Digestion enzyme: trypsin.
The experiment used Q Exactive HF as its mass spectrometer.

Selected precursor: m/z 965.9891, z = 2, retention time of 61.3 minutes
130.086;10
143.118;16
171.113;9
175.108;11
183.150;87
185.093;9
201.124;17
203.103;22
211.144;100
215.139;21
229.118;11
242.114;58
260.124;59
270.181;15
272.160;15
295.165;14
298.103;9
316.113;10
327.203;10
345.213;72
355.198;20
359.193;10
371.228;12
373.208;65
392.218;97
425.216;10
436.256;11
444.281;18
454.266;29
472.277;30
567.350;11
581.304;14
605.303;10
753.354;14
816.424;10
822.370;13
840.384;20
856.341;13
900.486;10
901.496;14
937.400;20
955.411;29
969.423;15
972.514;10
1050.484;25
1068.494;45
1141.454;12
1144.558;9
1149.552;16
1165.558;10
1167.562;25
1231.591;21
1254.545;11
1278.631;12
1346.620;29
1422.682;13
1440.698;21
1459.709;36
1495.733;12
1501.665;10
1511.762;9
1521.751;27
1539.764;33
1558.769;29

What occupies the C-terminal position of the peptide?
Tyrosine (Y).

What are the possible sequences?
TTGIVLDSGDGVSHTVPIY (firm)

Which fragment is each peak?
ion	m/z
y2	295.165
y3	392.218
y7	816.424
y9	972.514
y11	1144.558
y12	1231.591
y13	1346.620
y14	1459.709
y15	1558.769
b2	203.103
b3	260.124
b4	373.208
b5	472.277
b15	1440.698
b16	1539.764
b2-H2O	185.093
b3-H2O	242.114
b4-H2O	355.198
b5-H2O	454.266
b6-H2O	567.350
b15-H2O	1422.682
b16-H2O	1521.751
a2	175.108
a4	345.213
a5	444.281
a16	1511.762
int(GI-CO)	143.118
int(GI)	171.113
int(PI-CO)	183.150
int(TV)	201.124
int(PI)	211.144
int(LD)	229.118
int(GIV)	270.181
int(TGI)	272.160
int(TGIV)	371.228
int(VSHT)	425.216

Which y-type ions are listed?
y2, y3, y7, y9, y11, y12, y13, y14 and y15.

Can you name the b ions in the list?
b2, b3, b4, b5, b15 and b16.

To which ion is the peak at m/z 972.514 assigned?
m/z 972.514 is identified as y9, representing the last 9 residues (GVSHTVPIY), charge 1+.